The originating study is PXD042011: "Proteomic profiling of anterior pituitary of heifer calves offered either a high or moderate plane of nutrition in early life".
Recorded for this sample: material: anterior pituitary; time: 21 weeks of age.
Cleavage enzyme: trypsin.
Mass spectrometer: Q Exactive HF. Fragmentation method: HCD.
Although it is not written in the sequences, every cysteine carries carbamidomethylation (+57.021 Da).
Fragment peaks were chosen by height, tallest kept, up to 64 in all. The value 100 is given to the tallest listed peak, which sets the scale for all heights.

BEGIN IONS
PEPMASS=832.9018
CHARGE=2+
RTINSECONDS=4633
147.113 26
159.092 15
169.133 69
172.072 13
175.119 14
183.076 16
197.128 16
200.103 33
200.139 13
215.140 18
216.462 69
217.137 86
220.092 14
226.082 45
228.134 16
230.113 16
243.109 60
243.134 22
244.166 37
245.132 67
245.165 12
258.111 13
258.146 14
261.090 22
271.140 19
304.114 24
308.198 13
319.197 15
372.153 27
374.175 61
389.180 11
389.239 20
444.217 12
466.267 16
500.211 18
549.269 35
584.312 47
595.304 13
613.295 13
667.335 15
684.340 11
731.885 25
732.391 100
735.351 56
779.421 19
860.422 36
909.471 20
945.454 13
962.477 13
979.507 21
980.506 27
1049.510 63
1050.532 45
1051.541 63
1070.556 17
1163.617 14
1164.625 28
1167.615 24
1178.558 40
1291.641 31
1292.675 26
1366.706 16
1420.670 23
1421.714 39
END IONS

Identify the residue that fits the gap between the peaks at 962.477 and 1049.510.
Gap: 87.033 | Match: serine (S) | Residue mass: 87.032

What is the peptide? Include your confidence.
LMELESQVWCLEK, confident, 99%

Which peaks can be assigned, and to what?
147.113 is y1+ +K; 389.239 is y3+ +LE; 549.269 is y4+ +C; 735.351 is y5+ +W; 962.477 is y7+ +QV; 1049.510 is y8+ +S; 1178.558 is y9+ +E; 1291.641 is y10+ +L; 1420.670 is y11+ +E; 245.132 is b2+ +LM; 374.175 is b3+ +E; 258.146 is y2-H2O+; 945.454 is y7-NH3+; 217.137 is a2+; 159.092 is W immonium
Likely interfering peptide: NQEQLAAELAEFTAK (2+), giving 243.109 is b2+; 319.197 is y3+; 372.153 is b3+; 466.267 is y4+; 500.211 is b4+; 613.295 is b5+; 979.507 is y9+